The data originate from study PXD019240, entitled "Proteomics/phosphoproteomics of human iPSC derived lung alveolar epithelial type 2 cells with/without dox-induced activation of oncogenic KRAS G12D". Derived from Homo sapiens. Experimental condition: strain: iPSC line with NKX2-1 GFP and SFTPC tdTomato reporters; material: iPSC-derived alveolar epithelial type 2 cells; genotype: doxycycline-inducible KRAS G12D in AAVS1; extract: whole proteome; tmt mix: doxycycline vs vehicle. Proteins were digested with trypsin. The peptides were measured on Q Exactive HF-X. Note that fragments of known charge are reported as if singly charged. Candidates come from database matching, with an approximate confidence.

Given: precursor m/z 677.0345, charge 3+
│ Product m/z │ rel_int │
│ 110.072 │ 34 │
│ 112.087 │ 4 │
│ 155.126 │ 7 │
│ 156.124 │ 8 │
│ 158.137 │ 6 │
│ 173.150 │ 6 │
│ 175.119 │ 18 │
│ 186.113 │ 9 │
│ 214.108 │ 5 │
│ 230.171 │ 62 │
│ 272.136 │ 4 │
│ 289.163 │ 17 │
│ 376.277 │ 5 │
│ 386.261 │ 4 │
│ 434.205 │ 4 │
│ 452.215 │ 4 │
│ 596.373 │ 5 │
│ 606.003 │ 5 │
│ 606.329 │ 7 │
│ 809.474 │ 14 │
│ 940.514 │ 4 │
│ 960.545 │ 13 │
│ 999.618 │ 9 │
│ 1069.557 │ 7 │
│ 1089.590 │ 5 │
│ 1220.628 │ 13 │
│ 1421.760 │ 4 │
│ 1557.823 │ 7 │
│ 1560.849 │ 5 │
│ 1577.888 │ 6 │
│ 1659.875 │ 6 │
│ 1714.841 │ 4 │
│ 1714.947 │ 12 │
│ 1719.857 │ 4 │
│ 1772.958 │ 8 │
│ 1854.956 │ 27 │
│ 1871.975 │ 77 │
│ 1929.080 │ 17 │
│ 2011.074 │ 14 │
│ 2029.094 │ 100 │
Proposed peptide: [+229.1629]-LTHK[+100.0160]MEANK[+229.1629]ENR - uncertain, 40%
Observed mass: 2028.082 Da
Annotated peaks: precursor = 2029.09, intact tag = 230.17, H immonium = 110.07, y1 = 175.12, y2 = 289.16, b4 = 809.47, y6 = 960.55, y8 = 1220.63, b6 = 1069.56, y7 = 1089.59, y2-NH3 = 272.14, R-NH3 immonium = 112.09, b5 = 940.51